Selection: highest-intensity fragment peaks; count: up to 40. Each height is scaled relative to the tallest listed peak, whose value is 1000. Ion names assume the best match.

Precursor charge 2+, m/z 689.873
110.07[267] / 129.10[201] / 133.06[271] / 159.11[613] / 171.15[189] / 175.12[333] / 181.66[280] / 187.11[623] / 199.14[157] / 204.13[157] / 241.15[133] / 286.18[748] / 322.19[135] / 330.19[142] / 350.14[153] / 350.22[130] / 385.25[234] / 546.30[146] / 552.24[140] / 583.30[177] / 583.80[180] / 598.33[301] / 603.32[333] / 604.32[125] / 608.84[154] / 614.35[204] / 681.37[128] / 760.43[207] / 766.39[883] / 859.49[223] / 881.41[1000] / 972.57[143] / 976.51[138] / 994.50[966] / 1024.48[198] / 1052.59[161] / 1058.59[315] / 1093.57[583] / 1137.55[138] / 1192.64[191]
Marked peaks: y1 at 175.12 | y5 at 546.30 | y6 at 603.32 | y7 at 766.39 | y8 at 881.41 | y9 at 994.50 | y10 at 1093.57 | y11 at 1192.64 | b2 at 187.11 | b3 at 286.18 | b4 at 385.25 | a2 at 159.11 | internal VV-CO at 171.15 | internal VV at 199.14
ID: SVVVLDYGSGNLR
Reliability: 0.99
Formula: C60H99N17O20
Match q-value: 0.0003
Organism: Mycobacterium tuberculosis
Stretches of unproven order: S1-V2, S9-L12

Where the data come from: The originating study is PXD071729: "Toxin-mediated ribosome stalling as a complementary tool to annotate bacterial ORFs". The sample material stems from Mycobacterium tuberculosis H37Rv. Peptides were produced with trypsin as the protease. Instrument: Orbitrap Eclipse.